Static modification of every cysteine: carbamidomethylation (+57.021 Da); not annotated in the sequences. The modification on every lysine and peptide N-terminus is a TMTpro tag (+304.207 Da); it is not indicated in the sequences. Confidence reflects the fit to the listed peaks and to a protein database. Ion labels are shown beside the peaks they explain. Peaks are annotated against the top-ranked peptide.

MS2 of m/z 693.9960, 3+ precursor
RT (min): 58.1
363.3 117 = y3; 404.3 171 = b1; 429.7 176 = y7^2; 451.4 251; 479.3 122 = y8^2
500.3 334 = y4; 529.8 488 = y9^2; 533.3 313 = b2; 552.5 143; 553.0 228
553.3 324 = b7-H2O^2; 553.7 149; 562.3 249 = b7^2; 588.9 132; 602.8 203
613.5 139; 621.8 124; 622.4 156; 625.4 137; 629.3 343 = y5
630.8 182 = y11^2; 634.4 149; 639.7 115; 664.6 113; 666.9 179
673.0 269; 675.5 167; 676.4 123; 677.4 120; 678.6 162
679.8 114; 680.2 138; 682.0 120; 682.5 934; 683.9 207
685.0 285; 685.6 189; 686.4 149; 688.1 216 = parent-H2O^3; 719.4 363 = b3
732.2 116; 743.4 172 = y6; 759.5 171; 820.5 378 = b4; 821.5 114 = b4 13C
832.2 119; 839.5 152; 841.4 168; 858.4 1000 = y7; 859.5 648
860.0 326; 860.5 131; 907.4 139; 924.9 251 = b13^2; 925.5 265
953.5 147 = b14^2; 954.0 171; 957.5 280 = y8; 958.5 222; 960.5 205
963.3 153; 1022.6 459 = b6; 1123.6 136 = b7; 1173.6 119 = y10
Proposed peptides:
  VEWTSDTVDNEHMGR [very high]
PTMs: only the fixed ones; Elemental formula: C81[13C]7H135N23[15N]2O31S; Explained intensity: 44%; Backbone bonds with an ion: 14 of 14; Order not fixed by the main ion series: none

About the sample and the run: Organism: Macaca mulatta. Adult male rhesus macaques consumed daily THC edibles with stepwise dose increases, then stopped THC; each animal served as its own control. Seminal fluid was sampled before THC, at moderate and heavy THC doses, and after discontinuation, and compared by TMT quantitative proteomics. The digest was prepared with trypsin. Note that the instrument was Orbitrap Fusion. Expect fragment mass errors of up to 0.5 m/z.